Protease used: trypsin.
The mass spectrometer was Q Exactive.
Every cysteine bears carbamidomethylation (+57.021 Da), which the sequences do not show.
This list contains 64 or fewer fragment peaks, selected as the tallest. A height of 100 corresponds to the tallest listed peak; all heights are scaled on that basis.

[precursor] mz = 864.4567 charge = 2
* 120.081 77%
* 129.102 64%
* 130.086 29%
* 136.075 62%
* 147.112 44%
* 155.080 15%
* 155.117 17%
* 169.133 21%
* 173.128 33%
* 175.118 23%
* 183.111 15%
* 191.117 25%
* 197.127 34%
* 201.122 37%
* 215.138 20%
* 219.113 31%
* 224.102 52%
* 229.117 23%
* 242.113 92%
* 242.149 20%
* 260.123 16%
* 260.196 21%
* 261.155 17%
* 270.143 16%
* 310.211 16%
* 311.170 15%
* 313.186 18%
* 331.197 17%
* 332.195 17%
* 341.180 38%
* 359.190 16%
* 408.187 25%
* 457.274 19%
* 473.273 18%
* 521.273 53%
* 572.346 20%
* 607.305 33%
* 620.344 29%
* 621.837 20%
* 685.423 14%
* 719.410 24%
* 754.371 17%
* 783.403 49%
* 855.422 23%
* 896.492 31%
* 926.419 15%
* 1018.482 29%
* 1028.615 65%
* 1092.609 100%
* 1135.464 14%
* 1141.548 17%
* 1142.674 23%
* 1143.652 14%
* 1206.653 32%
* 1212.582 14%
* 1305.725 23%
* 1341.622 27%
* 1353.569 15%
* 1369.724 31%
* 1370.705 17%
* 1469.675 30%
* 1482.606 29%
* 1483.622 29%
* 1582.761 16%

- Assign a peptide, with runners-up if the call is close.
  ASTVYNPVIYVLM[Oxidation]NK (high)

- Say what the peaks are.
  {"y9": 1092.609, "b3-18": 242.113, "y9-64": 1028.615, "y1-18": 129.102, "Y immonium": 136.075, "y4": 521.273, "y6": 783.403, "y1": 147.112, "b4-18": 341.180, "y10": 1206.653, "y11": 1369.724, "y7": 896.492, "y5": 620.344, "y1-17": 130.086, "y3": 408.187, "y6-64": 719.410, "internal PVIYV": 572.346, "y4-64": 457.274, "internal PVIY": 473.273, "y2": 261.155, "a4": 331.197, "b4": 359.190, "b3": 260.123, "internal PVI": 310.211, "internal NPV": 311.170, "internal PVIYVL": 685.423}

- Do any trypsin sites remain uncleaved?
  Zero missed sites.

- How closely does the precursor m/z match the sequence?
  The theoretical value, m/z 864.4555, yields a relative error of +1.4 ppm.

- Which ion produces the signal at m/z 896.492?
  Ion y7 is the peak at m/z 896.492: the last 7 residues (IYVLMNK), charge 1+.

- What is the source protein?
  Opsin-1, short-wave-sensitive 2 (opn1sw2, Q9W6A8), residues 304 to 318.